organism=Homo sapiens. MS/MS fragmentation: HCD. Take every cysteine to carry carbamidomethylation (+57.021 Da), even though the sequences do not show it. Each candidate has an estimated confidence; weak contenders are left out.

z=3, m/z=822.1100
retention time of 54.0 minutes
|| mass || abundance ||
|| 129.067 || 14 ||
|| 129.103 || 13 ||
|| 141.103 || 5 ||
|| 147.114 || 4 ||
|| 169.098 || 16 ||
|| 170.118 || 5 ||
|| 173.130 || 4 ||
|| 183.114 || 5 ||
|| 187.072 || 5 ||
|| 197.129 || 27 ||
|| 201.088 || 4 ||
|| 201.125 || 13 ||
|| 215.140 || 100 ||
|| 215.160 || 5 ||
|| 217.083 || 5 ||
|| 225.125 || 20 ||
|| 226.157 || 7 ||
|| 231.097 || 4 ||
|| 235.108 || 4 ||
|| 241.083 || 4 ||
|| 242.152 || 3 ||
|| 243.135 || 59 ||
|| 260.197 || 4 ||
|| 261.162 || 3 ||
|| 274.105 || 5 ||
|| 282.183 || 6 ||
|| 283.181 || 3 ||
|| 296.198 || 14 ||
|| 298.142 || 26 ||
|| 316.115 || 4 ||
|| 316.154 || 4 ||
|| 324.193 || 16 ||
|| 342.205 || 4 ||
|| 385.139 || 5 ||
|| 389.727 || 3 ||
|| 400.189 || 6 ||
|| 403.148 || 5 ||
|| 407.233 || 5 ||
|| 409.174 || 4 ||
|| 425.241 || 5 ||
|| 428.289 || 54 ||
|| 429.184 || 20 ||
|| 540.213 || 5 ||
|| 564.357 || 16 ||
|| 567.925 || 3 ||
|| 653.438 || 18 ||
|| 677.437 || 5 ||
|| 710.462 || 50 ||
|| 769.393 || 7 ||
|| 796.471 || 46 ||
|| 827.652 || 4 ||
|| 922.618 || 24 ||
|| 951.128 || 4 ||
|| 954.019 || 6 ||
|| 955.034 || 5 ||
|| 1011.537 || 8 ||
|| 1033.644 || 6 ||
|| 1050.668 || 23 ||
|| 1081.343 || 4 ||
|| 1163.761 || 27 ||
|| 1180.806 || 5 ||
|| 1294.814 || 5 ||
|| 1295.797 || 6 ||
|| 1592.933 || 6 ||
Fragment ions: y1 = 147.114, y2 = 260.197, y4 = 428.289, y6 = 653.438, y7 = 710.462, y9 = 922.618, y10 = 1050.668, y11 = 1163.761, y12 = 1294.814, y15(2+) = 796.471, y18(2+) = 954.019, y19(2+) = 1011.537, b2 = 243.135, b3 = 342.205, y1-H2O = 129.103, y10-NH3 = 1033.644, b2-H2O = 225.125, b3-H2O = 324.193, b4-H2O = 425.241, a2 = 215.140, int PA-CO = 141.103, int PA = 169.098, int VT-CO = 173.130, int VT-H2O = 183.114, int GE = 187.072, int AE = 201.088, int VT = 201.125, int TD = 217.083, int PK = 226.157, int IQ = 242.152, int TDG = 274.105, int PAL = 282.183, int EPA = 298.142, int GEE = 316.115, int VTD = 316.154, int TDGE = 403.148, int PAEM = 429.184
Match: EIVTDGEEPAEMIQVLGPKPALK
Confidence: confident, 99%
Close rivals: n/a
Theoretical neutral mass: 2463.2931 Da
Intensity explained: 78%
Cleavages seen: 14 of 22
From protein: Macrophage-capping protein (CAPG, P40121)
Protein's organism: Homo sapiens